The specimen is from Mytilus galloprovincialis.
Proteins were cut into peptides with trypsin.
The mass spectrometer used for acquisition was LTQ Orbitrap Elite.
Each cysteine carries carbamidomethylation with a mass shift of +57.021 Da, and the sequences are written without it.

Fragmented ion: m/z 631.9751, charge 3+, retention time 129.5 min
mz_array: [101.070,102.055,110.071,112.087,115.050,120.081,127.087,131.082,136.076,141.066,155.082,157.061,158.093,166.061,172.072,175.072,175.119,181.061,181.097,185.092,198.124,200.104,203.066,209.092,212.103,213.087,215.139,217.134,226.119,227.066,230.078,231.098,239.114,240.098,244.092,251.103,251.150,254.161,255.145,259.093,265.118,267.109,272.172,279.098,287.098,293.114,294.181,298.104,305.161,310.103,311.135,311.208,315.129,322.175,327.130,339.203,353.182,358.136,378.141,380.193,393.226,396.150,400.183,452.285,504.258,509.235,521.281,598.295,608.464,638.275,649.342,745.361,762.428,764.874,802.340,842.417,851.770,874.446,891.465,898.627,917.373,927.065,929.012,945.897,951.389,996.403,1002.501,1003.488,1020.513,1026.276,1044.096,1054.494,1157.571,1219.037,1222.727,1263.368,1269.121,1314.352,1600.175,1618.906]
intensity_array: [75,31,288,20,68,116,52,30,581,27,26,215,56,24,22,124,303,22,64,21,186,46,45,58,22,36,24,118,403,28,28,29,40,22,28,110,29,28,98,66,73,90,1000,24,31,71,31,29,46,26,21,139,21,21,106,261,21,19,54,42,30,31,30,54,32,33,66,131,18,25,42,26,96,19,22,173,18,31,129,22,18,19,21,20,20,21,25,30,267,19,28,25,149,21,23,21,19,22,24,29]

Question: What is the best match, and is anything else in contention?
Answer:
* (+26)-QALLGGGDAQDPFPNDPR (very likely, 90%)

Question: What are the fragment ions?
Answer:
175.119: y1
272.172: y2
598.295: y5
745.361: y6
842.417: y7
155.082: b1
226.119: b2
339.203: b3
452.285: b4
158.093: y1-NH3
254.161: y2-H2O
255.145: y2-NH3
209.092: b2-NH3
322.175: b3-NH3
127.087: a1
198.124: a2
311.208: a3
115.050: int(GG)
172.072: int(GGG)
185.092: int(DP-CO)
200.104: int(AQ)
212.103: int(PN)
213.087: int(DP)
230.078: int(ND)
244.092: int(QD)
287.098: int(GGGD)
315.129: int(DAQ)
327.130: int(PND)
101.070: immonium Q
112.087: immonium R-NH3
120.081: immonium F